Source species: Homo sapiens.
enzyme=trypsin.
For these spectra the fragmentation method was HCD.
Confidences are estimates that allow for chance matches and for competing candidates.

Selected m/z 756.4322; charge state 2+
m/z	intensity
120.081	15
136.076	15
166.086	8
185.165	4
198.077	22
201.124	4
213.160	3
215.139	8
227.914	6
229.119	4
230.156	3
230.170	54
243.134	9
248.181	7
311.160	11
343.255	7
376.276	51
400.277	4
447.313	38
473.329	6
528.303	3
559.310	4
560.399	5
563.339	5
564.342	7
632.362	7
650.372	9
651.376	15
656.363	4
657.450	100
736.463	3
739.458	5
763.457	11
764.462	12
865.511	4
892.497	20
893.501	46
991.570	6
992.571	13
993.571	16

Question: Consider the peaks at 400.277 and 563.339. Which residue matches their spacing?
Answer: Gap: 163.062 | Match: tyrosine (Y) | Residue mass: 163.063

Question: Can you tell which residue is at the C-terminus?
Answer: F, phenylalanine.

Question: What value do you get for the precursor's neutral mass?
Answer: 1510.850 Da, from (m/z − 1.00728) × 2.

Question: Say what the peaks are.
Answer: 120.081 is immonium F; 136.076 is immonium Y; 166.086 is y1; 230.170 is whole tag; 400.277 is b2; 563.339 is b3; 632.362 is b4-H2O; 650.372 is b4; 763.457 is b5; 892.497 is b6; 991.570 is b7

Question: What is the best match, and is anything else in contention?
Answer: (tmt)-GLYSIEVLELF - high, 98%

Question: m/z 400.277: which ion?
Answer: The peak at m/z 400.277 is b2: the first 2 residues (GL), charge 1+.

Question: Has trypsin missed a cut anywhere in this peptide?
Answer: The peptide contains none.